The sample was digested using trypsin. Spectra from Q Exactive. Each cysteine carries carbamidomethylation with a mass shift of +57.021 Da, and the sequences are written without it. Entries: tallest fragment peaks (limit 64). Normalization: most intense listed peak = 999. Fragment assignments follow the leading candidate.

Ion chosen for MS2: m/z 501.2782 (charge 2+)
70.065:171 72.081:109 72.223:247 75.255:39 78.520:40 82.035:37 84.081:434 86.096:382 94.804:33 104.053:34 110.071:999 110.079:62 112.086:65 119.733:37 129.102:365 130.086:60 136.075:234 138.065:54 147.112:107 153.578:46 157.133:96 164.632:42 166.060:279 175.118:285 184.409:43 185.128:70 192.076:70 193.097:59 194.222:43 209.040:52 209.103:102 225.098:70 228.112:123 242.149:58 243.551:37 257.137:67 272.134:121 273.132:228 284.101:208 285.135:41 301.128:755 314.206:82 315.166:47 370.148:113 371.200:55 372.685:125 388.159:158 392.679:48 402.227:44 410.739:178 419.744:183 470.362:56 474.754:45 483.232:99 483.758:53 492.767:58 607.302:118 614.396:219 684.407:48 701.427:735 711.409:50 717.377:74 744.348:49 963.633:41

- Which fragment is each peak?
  175.118 (y1) | 614.396 (y5) | 701.427 (y6) | 419.744 (y7++) | 301.128 (b2) | 388.159 (b3) | 272.134 (y2-NH3) | 371.200 (y3-NH3) | 410.739 (y7-H2O++) | 370.148 (b3-H2O) | 483.232 (b4-H2O) | 273.132 (a2) | 492.767 (precursor-NH3++) | 225.098 (HS internal) | 314.206 (SLI internal) | 72.081 (Imm-V) | 86.096 (Imm-L/I) | 110.071 (Imm-H) | 112.086 (Imm-R-NH3) | 136.075 (Imm-Y)

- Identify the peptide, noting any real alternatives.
  YHSLIVNR (confidence 0.98)

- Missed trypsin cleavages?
  Missed cleavages: none.

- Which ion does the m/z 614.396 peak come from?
  The peak at m/z 614.396 is y5: the last 5 residues (LIVNR), charge 1+.